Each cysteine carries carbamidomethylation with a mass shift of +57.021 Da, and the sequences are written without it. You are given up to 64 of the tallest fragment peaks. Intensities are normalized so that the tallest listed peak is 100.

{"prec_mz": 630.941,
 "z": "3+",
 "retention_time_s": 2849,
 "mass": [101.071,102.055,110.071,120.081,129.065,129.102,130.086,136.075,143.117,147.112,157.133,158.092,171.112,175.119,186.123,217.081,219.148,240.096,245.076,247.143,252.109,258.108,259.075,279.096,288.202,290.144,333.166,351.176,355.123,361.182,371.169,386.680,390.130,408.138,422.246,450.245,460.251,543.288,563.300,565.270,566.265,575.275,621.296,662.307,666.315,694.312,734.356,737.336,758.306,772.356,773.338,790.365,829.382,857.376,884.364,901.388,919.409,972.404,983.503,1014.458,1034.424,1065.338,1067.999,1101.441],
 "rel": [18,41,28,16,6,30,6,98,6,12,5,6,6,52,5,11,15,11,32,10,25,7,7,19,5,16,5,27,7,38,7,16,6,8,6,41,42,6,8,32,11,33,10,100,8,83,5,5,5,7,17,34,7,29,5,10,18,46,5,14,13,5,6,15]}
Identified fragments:
mz,ion
175.119,y1 +R
290.144,y2 +D
361.182,y3 +A
460.251,y4 +V
575.275,y5 +D
662.307,y6 +S
790.365,y7 +Q
919.409,y8 +E
252.109,b2 +HN
351.176,b3 +V
450.245,b4 +V
565.270,b5 +D
694.312,b6 +E
857.376,b7 +Y
972.404,b8 +D
1101.441,b9 +E
158.092,y1-NH3
772.356,y7-H2O
773.338,y7-NH3
386.680,y7-H2O(2+)
333.166,b3-H2O
422.246,a4
666.315,a6
829.382,a7
143.117,internal VA-CO
171.112,internal VA
217.081,internal DE-CO
240.096,internal EQ-H2O
245.076,internal DE
258.108,internal EQ
279.096,internal YD
390.130,internal DEY-H2O
408.138,internal DEY
101.071,Q immonium
102.055,E immonium
110.071,H immonium
136.075,Y immonium
Putative peptide: HNVVDEYDEQSDVADR
Assignment confidence: almost certain
PTMs: none | Calculated mass: 1889.8028 Da | Share of listed intensity explained: 81% | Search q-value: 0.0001 | Measured neutral mass: 1889.801 Da | Stretches of unproven order: H1-N2

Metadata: Sample organism: Marchantia polymorpha. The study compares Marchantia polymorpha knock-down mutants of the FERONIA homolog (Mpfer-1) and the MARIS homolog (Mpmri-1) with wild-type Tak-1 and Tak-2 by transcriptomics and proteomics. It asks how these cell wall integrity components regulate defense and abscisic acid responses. Experimental condition: run type: fraction series; material: thallus with rhizoids; pooled conditions: Tak-1, Tak-2, Mpfer-1, Mpmri-1; extract: strong cation exchange fractionation; fraction: SCX fraction 7. Cleavage enzyme: trypsin. Acquisition details: instrument Q Exactive Plus, fragmentation HCD.